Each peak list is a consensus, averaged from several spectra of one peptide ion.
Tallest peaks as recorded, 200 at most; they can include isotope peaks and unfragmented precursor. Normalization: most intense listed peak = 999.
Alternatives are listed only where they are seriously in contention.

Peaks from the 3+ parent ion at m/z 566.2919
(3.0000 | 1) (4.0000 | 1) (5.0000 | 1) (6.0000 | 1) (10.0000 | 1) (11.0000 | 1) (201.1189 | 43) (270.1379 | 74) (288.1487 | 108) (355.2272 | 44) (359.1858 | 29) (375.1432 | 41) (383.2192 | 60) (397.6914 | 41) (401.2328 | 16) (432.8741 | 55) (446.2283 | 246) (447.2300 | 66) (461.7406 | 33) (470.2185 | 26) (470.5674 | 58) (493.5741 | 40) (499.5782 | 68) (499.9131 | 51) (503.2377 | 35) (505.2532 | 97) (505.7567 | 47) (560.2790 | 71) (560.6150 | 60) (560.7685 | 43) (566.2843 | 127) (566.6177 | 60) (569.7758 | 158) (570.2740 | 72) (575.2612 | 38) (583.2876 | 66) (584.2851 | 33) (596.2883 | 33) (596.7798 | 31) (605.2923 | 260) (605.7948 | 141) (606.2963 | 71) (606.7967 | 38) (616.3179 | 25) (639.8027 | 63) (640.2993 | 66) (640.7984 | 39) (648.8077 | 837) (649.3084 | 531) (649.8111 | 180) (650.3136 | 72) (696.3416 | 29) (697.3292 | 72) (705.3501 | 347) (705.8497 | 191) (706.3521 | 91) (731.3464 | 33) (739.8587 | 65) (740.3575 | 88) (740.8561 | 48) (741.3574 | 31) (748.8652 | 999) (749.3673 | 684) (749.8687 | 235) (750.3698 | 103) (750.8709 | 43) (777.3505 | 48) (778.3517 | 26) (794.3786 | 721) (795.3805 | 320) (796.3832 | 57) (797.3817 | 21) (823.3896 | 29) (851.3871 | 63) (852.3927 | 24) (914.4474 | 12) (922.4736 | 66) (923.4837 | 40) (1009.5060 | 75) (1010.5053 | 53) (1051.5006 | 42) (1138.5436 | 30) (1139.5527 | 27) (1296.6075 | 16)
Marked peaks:
m/z 446.2283: y4
m/z 583.2876: y5 +H
m/z 697.3292: y6 +N
m/z 794.3786: y7 +P
m/z 397.6914: y7(2+)
m/z 922.4736: y8 +K
m/z 461.7406: y8(2+)
m/z 1009.5060: y9 +S
m/z 505.2532: y9(2+)
m/z 1138.5436: y10 +E
m/z 569.7758: y10(2+)
m/z 605.2923: y11(2+) +A
m/z 1296.6075: y12 +S
m/z 648.8077: y12(2+)
m/z 705.3501: y13(2+) +L
m/z 470.5674: y13(3+)
m/z 748.8652: y14(2+) +S
m/z 499.5782: y14(3+)
m/z 201.1189: b2 +SL
m/z 288.1487: b3 +S
m/z 401.2328: b4 +L
m/z 777.3505: y7-NH3
m/z 560.7685: y10-H2O(2+)
m/z 596.2883: y11-H2O(2+)
m/z 596.7798: y11-NH3(2+)
m/z 639.8027: y12-H2O(2+)
m/z 640.2993: y12-NH3(2+)
m/z 696.3416: y13-H2O(2+)
m/z 739.8587: y14-H2O(2+)
m/z 740.3575: y14-NH3(2+)
m/z 270.1379: b3-H2O
m/z 383.2192: b4-H2O
m/z 560.2790: prec-H2O(3+)
m/z 566.2843: prec(3+)
m/z 359.1858: int(SLSA)
m/z 375.1432: int(SAES)
m/z 447.2300: y4+i
m/z 499.9131: y14(3+)+i
m/z 505.7567: y9(2+)+i
m/z 560.6150: prec-H2O(3+)+i
m/z 566.6177: prec(3+)+i
m/z 570.2740: y10(2+)+i
m/z 584.2851: y5+i
m/z 605.7948: y11(2+)+i
m/z 606.2963: y11(2+)+2i
m/z 606.7967: y11(2+)+3i
m/z 640.7984: y12-NH3(2+)+i
m/z 649.3084: y12(2+)+i
m/z 649.8111: y12(2+)+2i
m/z 650.3136: y12(2+)+3i
m/z 705.8497: y13(2+)+i
m/z 706.3521: y13(2+)+2i
m/z 740.8561: y14-NH3(2+)+i
m/z 741.3574: y14-NH3(2+)+2i
m/z 749.3673: y14(2+)+i
m/z 749.8687: y14(2+)+2i
m/z 750.3698: y14(2+)+3i
m/z 778.3517: y7-NH3+i
m/z 795.3805: y7+i
m/z 796.3832: y7+2i
m/z 797.3817: y7+3i
m/z 923.4837: y8+i
m/z 1010.5053: y9+i
m/z 1139.5527: y10+i
ID: SLSLSAESKPNHPSSR
Confidence: almost certain
Elemental formula: C70H117N23O26
Monoisotopic mass: 1695.8540 Da
Explained intensity: 94%
Bonds covered: 11 of 15

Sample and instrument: The sample was sourced from Zea mays. Fragmented by CID.